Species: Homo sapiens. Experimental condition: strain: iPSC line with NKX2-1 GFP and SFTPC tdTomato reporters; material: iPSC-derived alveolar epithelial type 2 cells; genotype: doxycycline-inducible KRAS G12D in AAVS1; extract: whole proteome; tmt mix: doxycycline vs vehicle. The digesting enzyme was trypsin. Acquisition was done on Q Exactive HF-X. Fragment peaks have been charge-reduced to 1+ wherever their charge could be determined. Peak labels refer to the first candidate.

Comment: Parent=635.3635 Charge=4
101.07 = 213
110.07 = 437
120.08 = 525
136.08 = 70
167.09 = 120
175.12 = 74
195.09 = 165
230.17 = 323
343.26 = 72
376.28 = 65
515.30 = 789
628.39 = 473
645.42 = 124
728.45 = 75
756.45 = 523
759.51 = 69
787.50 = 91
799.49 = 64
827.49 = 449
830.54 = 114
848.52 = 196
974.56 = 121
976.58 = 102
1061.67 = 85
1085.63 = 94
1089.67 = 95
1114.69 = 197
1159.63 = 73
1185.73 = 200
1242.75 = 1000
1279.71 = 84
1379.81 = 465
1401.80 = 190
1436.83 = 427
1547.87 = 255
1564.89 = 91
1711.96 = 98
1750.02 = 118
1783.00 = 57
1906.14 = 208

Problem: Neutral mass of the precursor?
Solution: 2537.425 Da, obtained as 4 × (m/z − 1.00728).

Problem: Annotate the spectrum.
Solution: 175.12: y1; 759.51: y5; 830.54: y6; 1114.69: y9; 1185.73: y10; 1242.75: y11; 1379.81: y12; 1436.83: y13; 1564.89: y14; 1711.96: y15; 1783.00: y16; 343.26: b1; 515.30: b3; 628.39: b4; 756.45: b5; 827.49: b6; 974.56: b7; 1159.63: b9; 1547.87: y14-NH3; 728.45: a5; 799.49: a6; 167.09: int. GH-CO; 195.09: int. GH; 101.07: imm. Q; 110.07: imm. H; 120.08: imm. F; 230.17: tag ion

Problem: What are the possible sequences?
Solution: (+229.16)-IGDLQAFQGHGAGNLAGLK(+229.16)GR
Chance of being right: 99%
Close rivals: none

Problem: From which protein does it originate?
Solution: Amino acid transporter heavy chain SLC3A2 (SLC3A2, P08195), residues 227 to 247.

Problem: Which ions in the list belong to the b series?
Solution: b1, b3, b4, b5, b6, b7 and b9.

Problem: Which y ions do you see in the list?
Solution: y1, y5, y6, y9, y10, y11, y12, y13, y14, y15 and y16.

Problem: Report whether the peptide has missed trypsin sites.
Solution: 1, on the C-terminal side of K19.